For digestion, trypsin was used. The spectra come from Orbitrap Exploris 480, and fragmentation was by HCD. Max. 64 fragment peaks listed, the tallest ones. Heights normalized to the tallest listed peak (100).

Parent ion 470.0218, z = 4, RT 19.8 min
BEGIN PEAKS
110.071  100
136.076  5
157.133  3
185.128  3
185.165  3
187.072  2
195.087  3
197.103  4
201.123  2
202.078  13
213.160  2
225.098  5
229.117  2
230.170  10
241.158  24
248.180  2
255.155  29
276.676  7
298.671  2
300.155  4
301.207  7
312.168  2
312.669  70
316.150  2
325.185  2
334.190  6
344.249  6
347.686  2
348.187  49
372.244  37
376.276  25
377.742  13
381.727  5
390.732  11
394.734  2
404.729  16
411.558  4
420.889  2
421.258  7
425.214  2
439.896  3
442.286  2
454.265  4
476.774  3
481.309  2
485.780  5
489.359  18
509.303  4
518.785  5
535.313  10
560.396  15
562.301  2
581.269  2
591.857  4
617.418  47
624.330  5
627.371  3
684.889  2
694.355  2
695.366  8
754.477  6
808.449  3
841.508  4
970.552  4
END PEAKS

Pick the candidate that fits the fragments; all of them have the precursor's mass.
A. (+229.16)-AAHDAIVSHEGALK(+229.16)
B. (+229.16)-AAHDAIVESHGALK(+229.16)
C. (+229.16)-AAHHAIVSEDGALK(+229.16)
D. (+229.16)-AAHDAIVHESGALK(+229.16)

B ((+229.16)-AAHDAIVESHGALK(+229.16)). Matched b and y ions per candidate: 23 for A, 29 for B, 11 for C and 23 for D.

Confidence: 99%
Peak labels:
| m/z | ion |
|---|---|
| 376.276 | y1 |
| 489.359 | y2 |
| 560.396 | y3 |
| 617.418 | y4 |
| 754.477 | y5 |
| 377.742 | y5²⁺ |
| 841.508 | y6 |
| 421.258 | y6²⁺ |
| 970.552 | y7 |
| 485.780 | y7²⁺ |
| 535.313 | y8²⁺ |
| 591.857 | y9²⁺ |
| 627.371 | y10²⁺ |
| 684.889 | y11²⁺ |
| 301.207 | b1 |
| 372.244 | b2 |
| 509.303 | b3 |
| 255.155 | b3²⁺ |
| 624.330 | b4 |
| 312.669 | b4²⁺ |
| 695.366 | b5 |
| 348.187 | b5²⁺ |
| 808.449 | b6 |
| 404.729 | b6²⁺ |
| 454.265 | b7²⁺ |
| 518.785 | b8²⁺ |
| 562.301 | b9²⁺ |
| 420.889 | b10³⁺ |
| 439.896 | b11³⁺ |
| 476.774 | y7-H2O²⁺ |
| 344.249 | a2 |
| 481.309 | a3 |
| 157.133 | internal-AI-CO |
| 185.128 | internal-AI |
| 185.165 | internal-IV-CO |
| 187.072 | internal-DA |
| 195.087 | internal-HG |
| 197.103 | internal-SH-CO |
| 201.123 | internal-VE-CO |
| 213.160 | internal-IV |
| 225.098 | internal-SH |
| 229.117 | internal-VE |
| 300.155 | internal-DAI |
| 316.150 | internal-VES |
| 110.071 | imm H |
| 230.170 | intact tag |